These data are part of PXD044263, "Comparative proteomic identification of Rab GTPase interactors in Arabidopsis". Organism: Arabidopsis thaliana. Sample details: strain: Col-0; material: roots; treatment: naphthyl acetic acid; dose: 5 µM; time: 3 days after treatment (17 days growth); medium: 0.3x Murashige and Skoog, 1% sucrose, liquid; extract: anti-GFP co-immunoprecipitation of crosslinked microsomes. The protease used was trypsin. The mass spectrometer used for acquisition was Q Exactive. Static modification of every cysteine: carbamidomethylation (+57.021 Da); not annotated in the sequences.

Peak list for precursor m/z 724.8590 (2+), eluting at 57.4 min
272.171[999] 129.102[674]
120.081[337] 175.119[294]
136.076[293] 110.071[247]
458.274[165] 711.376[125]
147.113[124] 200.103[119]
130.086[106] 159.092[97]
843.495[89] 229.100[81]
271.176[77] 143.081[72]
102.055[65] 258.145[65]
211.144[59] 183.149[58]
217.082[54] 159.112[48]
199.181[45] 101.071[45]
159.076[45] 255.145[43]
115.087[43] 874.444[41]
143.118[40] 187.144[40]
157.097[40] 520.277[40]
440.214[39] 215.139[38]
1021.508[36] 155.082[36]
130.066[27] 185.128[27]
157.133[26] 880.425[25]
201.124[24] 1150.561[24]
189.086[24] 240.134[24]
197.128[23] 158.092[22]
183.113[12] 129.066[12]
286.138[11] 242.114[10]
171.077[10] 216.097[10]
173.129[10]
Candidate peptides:
* AAGVEFYPLGGDPR (very high, 99%)
Modifications: none | Molecular formula: C66H97N17O20 | Calculated monoisotopic mass: 1447.7096 Da | Share of listed intensity explained: 67% | Bond coverage: 8 of 13 | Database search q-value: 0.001 | Precursor neutral mass: 1447.703 Da | Order not fixed by the main ion series: P8-D12
Matched peaks:
int(AG-CO): 101.071
imm(E): 102.055
a2: 115.087
imm(F): 120.081
int(AG): 129.066
int(GV-CO): 129.102
imm(Y): 136.076
b2: 143.081
int(GV): 157.097
y1-NH3: 158.092
y1: 175.119
int(PL-CO): 183.149
b3: 200.103
int(PL): 211.144
y2-NH3: 255.145
y2: 272.171
int(GVE): 286.138
int(PLGGD): 440.214
y7: 711.376
y8: 874.444
y9: 1021.508
y10: 1150.561